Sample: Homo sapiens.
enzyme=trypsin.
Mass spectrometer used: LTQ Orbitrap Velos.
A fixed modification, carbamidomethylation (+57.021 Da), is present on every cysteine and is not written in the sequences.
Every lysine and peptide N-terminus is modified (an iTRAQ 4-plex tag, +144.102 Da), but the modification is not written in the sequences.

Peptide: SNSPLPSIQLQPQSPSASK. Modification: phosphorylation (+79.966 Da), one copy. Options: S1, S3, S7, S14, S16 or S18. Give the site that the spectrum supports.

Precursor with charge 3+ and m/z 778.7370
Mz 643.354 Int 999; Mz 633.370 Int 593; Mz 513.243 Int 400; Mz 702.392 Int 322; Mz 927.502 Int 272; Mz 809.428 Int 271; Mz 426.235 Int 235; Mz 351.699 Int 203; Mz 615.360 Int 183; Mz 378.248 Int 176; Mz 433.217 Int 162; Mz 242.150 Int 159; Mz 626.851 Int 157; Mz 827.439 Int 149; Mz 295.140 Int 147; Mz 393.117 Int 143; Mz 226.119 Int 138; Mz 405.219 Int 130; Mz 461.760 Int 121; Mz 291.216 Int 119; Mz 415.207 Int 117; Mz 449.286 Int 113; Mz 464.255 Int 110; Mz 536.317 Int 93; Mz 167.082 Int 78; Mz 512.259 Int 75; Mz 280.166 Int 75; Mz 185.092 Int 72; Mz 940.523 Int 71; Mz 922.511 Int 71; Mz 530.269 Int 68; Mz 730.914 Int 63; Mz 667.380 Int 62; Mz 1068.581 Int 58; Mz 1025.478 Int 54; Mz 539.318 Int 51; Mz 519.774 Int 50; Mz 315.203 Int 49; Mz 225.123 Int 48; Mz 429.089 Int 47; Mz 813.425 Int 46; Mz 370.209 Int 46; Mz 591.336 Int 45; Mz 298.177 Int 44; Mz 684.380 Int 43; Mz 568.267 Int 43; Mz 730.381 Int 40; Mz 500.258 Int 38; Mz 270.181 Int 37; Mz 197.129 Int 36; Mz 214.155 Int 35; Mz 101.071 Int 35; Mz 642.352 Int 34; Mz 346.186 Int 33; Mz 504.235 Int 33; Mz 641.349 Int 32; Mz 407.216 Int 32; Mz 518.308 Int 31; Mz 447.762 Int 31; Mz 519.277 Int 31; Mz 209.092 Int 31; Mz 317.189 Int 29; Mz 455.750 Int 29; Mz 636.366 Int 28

y5++ at 317.189, y4 at 536.317 and y5 at 633.370 can be matched with the modification on S14, but not with it on S16. The modification must be on S14, not on S18, to fit y2 at 378.248, y3 at 449.286 and y5 at 633.370. A modification at S14 accounts for b7 at 827.439, b8 at 940.523 and b9 at 1068.581, whereas one at S7 does not. SNSPLPSIQLQPQS(+79.97)PSASK, modified at S14.

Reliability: near certain
Interpreted peaks:
291.216	y1
378.248	y2
449.286	y3
536.317	y4
633.370	y5
317.189	y5++
1025.478	y8
513.243	y8++
346.186	b2
433.217	b3
530.269	b4
643.354	b5
827.439	b7
940.523	b8
1068.581	b9
518.308	y4-H2O
615.360	y5-H2O
702.392	y6-H3PO4
351.699	y6-H3PO4++
927.502	y8-H3PO4
464.255	y8-H3PO4++
504.235	y8-H2O++
568.267	y9-H2O++
415.207	b3-H2O
512.259	b4-H2O
809.428	b7-H2O
922.511	b8-H2O
405.219	a3
167.082	int SP-H2O
185.092	int SP
214.155	int IQ-CO
226.119	int QP
242.150	int IQ
280.166	int SPL-H2O
298.177	int SPL
370.209	int QLQ
393.117	int PQS(+79.97)
426.235	int PSIQ
539.318	int PSIQL
667.380	int PSIQLQ
101.071	immonium Q